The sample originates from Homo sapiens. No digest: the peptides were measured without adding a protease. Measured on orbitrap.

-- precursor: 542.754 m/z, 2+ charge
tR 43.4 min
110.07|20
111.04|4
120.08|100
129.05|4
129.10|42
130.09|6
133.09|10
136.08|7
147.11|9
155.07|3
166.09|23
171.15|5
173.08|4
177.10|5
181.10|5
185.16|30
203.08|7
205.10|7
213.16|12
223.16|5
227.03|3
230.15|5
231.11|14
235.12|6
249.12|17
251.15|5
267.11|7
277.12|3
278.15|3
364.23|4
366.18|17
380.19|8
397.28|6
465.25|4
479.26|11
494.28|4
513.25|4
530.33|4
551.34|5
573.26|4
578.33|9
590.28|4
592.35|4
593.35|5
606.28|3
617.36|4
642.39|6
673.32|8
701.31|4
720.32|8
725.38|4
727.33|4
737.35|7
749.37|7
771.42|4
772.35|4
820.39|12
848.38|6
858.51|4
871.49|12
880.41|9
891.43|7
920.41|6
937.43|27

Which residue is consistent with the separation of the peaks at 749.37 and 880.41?
Delta = 131.04; match: methionine (M) (residue mass 131.04).

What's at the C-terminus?
Phenylalanine, written F.

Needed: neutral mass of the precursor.
First m/z − 1.00728, then × 2: 1083.493 Da.

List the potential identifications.
FGMNRNQAF
ID confidence: very high

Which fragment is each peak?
{"120.08": "imm F", "166.09": "y1", "177.10": "a2", "205.10": "b2", "513.25": "int. NRNQ", "606.28": "b5", "720.32": "b6", "749.37": "y6", "820.39": "a7", "848.38": "b7", "880.41": "y7", "920.41": "y8-NH3", "937.43": "y8"}

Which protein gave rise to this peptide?
CCR4-NOT transcription complex subunit 2 (CNOT2, Q9NZN8), residues 194 to 202.

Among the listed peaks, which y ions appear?
y1, y6, y7 and y8.

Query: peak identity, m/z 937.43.
Peak m/z 937.43 -> y8: the last 8 residues (GMNRNQAF), charge 1+.